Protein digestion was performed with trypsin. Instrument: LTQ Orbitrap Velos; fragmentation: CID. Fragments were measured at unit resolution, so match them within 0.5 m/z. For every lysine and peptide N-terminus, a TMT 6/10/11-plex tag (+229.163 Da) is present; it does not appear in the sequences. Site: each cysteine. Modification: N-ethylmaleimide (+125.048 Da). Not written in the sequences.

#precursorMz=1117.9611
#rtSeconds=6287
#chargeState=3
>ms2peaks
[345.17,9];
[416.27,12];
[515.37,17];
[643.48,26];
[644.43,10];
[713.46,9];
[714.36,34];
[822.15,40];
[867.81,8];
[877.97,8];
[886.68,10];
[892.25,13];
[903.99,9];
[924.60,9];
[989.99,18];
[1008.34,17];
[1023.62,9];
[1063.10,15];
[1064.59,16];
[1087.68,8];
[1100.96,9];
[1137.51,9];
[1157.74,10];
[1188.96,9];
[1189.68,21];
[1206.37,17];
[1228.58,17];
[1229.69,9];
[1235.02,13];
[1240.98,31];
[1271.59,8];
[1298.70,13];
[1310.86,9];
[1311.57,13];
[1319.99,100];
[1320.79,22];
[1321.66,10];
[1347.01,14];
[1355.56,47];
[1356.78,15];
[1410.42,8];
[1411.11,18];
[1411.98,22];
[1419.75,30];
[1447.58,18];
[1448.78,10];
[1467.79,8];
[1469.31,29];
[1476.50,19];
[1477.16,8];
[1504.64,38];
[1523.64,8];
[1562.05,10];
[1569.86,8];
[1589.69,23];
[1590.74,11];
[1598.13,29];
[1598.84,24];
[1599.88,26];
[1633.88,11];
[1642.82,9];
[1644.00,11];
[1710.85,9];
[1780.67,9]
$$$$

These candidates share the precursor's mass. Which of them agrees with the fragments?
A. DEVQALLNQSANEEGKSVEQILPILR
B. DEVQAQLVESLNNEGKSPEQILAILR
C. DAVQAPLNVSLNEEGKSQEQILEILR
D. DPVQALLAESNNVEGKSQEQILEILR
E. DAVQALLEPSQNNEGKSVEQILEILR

The answer is C, DAVQAPLNVSLNEEGKSQEQILEILR.

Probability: 0.99
Peaks accounted for:
1228.58  y10
1642.82  y12
822.15  y12++
886.68  y13++
1008.34  y15++
1064.59  y16++
1157.74  y18++
1271.59  y20++
1319.99  y21++
903.99  y22+++
1419.75  y23++
1469.31  y24++
1504.64  y25++
345.17  b1
416.27  b2
515.37  b3
714.36  b5
924.60  b7
1137.51  b9
1235.02  b19++
1298.70  b20++
1411.98  b22++
1476.50  b23++
1589.69  b25++
643.48  y5 or b4
1355.56  y22++ or b21++
1229.69  y10 iso1